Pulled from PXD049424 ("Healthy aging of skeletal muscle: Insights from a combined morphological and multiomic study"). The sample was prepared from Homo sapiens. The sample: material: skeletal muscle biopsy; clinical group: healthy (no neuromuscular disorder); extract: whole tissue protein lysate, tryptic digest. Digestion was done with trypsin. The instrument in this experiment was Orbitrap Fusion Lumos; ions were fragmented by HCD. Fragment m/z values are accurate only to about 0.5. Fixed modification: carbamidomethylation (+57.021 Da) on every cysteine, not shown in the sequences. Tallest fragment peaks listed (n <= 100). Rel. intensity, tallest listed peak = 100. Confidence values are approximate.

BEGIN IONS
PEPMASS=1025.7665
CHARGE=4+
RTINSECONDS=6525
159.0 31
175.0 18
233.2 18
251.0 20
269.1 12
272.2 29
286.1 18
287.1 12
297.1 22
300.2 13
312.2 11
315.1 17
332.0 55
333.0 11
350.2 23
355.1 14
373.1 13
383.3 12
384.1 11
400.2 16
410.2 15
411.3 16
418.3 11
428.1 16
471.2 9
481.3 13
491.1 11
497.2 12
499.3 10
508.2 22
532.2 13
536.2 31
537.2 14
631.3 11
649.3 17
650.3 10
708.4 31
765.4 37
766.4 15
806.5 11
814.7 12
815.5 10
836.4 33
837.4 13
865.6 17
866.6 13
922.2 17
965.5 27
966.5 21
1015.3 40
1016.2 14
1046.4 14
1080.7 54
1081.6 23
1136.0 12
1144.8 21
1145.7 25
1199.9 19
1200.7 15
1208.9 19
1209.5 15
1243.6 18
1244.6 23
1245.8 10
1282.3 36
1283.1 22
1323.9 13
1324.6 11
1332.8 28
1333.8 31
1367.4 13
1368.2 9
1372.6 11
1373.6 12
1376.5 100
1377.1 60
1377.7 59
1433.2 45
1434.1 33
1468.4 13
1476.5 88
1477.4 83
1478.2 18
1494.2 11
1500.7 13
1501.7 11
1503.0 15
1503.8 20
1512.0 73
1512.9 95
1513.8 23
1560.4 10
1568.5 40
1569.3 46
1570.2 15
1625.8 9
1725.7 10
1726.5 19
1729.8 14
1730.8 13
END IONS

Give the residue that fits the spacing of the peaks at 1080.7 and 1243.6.
The gap comes to 162.9. The residue that fits is tyrosine (Y), residue mass 163.1.

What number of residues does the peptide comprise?
It contains 36 residues.

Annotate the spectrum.
m/z 1512.9: y26^2
m/z 1377.1: y23^2
m/z 332.0: b3-18
m/z 1080.7: y10
m/z 1569.3: y27^2
m/z 1568.5: b27^2
m/z 765.4: y7
m/z 836.4: y8
m/z 159.0: immonium W
m/z 1333.8: y22^2
m/z 536.2: b4
m/z 708.4: y6
m/z 965.5: y9
m/z 1145.7: y19^2
m/z 350.2: b3
m/z 508.2: a4
m/z 251.0: b2
m/z 1503.8: y26-18^2
m/z 1726.5: y31^2
m/z 233.2: b2-18
m/z 1243.6: y11
m/z 175.0: y1
m/z 649.3: b5
m/z 411.3: y3
m/z 766.4: y7+i
m/z 1209.5: y20^2
m/z 537.2: b4+i
m/z 837.4: y8+i
m/z 1500.7: y13
m/z 383.3: y7^2
m/z 1373.6: y12+i
m/z 631.3: b5-18
m/z 1372.6: y12
m/z 312.2: y2
m/z 1501.7: y13+i
m/z 650.3: b5+i
m/z 1625.8: y28^2

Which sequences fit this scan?
1) YSVWIGGSILASLSTFQQM(ox)WISKQEYDEAGPSIVHR, strong, 95%

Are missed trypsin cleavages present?
The enzyme failed to cut after K23, giving a count of 1.

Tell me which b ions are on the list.
b2, b3, b4, b5 and b27.

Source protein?
Actin, aortic smooth muscle (ACTA2, P62736), residues 339 to 374; it is shared, with other genes numbering 1.

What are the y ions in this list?
y1, y2, y3, y6, y7, y8, y9, y10, y11, y12, y13, y19, y20, y22, y23, y26, y27, y28 and y31.